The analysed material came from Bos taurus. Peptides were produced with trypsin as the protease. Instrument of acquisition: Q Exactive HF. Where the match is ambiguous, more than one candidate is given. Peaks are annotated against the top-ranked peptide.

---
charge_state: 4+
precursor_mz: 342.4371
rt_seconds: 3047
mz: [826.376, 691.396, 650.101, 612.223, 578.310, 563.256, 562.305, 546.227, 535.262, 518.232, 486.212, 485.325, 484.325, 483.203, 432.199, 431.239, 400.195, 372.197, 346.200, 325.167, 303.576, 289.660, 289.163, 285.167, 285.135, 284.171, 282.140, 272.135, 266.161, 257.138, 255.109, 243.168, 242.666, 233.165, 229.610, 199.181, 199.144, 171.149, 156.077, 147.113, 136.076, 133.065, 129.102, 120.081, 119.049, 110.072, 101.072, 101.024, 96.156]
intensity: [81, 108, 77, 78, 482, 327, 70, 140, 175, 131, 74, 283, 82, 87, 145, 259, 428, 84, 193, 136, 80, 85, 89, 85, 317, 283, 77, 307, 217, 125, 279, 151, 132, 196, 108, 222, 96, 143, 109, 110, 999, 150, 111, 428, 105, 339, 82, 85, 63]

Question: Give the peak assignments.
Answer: 147.11 [y_1 +K], 284.17 [y_2 +H], 431.24 [y_3 +F], 578.31 [y_4 +F], 289.66 [y_4++], 691.40 [y_5 +L], 346.20 [y_5++], 272.14 [b_2 +DR], 400.20 [b_3 +Q], 563.26 [b_4 +Y], 129.10 [y_1-H2O], 266.16 [y_2-H2O], 255.11 [b_2-NH3], 546.23 [b_4-NH3], 372.20 [a_3], 535.26 [a_4], 257.14 [int FH-CO], 285.14 [int FH], 285.17 [int RQ], 101.07 [imm. Q], 110.07 [imm. H], 120.08 [imm. F], 136.08 [imm. Y]

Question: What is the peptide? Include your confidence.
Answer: DRQYLLFFHK
Reliability: 0.99
Alternative assignments: none close

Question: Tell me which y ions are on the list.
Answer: y1, y2, y3, y4 and y5.

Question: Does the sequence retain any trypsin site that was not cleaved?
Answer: Cleavage did not occur after R2; the total is 1.